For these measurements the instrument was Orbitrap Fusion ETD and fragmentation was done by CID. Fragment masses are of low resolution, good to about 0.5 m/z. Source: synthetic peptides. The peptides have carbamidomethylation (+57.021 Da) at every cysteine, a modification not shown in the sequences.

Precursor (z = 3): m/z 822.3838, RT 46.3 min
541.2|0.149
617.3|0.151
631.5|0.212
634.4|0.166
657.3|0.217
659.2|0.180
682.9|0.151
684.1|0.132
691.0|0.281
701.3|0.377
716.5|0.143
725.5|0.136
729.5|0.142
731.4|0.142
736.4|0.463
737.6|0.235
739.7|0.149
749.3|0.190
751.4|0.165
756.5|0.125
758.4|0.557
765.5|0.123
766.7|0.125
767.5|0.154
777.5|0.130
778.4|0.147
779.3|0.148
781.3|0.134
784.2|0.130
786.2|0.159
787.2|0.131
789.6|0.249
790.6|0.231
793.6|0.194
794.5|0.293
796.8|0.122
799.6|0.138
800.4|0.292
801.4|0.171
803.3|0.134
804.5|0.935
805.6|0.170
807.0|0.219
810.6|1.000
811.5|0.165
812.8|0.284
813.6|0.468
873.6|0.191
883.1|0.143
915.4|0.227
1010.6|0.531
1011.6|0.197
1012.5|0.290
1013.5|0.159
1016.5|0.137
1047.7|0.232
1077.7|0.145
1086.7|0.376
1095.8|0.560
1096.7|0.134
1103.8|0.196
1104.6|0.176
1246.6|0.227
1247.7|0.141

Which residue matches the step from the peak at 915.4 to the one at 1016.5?
Difference 101.1, in line with threonine (T) (residue mass 101.0).

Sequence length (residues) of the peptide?
21 residues long.

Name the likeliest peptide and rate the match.
EELSAELLHLSLNTDVCHQPC
Estimated probability: 0.99

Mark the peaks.
541.2 y4
701.3 y5 +C
800.4 y6 +V
915.4 y7 +D
1016.5 y8 +T
1047.7 y18²⁺
725.5 b13²⁺
883.1 b16²⁺ +TDV
1095.8 b19²⁺ +CHQ
1086.7 b19-H2O²⁺
801.4 y6+i

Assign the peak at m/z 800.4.
The ion y6 gives the peak at m/z 800.4; it corresponds to the last 6 residues (VCHQPC), charge 1+.

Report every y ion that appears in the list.
y4, y5, y6, y7, y8 and y18.